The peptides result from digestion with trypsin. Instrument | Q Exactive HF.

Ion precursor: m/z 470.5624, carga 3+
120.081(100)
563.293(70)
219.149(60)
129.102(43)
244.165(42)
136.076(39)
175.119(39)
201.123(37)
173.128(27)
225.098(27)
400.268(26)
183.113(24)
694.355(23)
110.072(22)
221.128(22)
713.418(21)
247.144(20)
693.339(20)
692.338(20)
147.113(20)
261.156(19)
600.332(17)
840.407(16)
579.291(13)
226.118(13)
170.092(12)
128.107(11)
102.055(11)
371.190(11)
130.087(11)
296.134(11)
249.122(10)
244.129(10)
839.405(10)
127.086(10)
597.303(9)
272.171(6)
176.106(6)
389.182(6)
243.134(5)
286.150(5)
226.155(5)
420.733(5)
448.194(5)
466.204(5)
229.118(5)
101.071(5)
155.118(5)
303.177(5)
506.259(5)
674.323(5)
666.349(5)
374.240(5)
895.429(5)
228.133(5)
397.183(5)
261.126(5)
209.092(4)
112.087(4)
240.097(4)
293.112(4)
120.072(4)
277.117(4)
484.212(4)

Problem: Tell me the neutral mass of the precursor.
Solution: Taking the proton mass 1.00728 off the m/z and then multiplying by 3 gives 1408.665 Da.

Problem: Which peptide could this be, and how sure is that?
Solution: SHATSLM[Oxidation]EYINK, 99%

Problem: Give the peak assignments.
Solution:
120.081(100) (?)
563.293(70) (?)
219.149(60) (?)
129.102(43) (y1-H2O)
244.165(42) (?)
136.076(39) (Y immonium)
175.119(39) (?)
201.123(37) (?)
173.128(27) (?)
225.098(27) (b2)
400.268(26) (?)
183.113(24) (?)
694.355(23) (?)
110.072(22) (H immonium)
221.128(22) (?)
713.418(21) (?)
247.144(20) (?)
693.339(20) (?)
692.338(20) (?)
147.113(20) (y1)
261.156(19) (y2)
600.332(17) (?)
840.407(16) (?)
579.291(13) (b6-H2O)
226.118(13) (?)
170.092(12) (?)
128.107(11) (?)
102.055(11) (E immonium)
371.190(11) (?)
130.087(11) (y1-NH3)
296.134(11) (b3)
249.122(10) (?)
244.129(10) (y2-NH3)
839.405(10) (?)
127.086(10) (?)
597.303(9) (b6)
272.171(6) (?)
176.106(6) (?)
389.182(6) (?)
243.134(5) (?)
286.150(5) (?)
226.155(5) (?)
420.733(5) (?)
448.194(5) (?)
466.204(5) (b5-H2O)
229.118(5) (?)
101.071(5) (?)
155.118(5) (?)
303.177(5) (?)
506.259(5) (?)
674.323(5) (?)
666.349(5) (y5)
374.240(5) (y3)
895.429(5) (?)
228.133(5) (?)
397.183(5) (b4)
261.126(5) (?)
209.092(4) (?)
112.087(4) (?)
240.097(4) (?)
293.112(4) (?)
120.072(4) (?)
277.117(4) (?)
484.212(4) (b5)

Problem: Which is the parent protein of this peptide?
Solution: Ferritin (DPMN_167929, A0A9D4IZ26), residues 74 to 85.

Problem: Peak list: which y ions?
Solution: y1, y2, y3 and y5.

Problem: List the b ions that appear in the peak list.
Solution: b2, b3, b4, b5 and b6.

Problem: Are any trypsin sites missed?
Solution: There are none.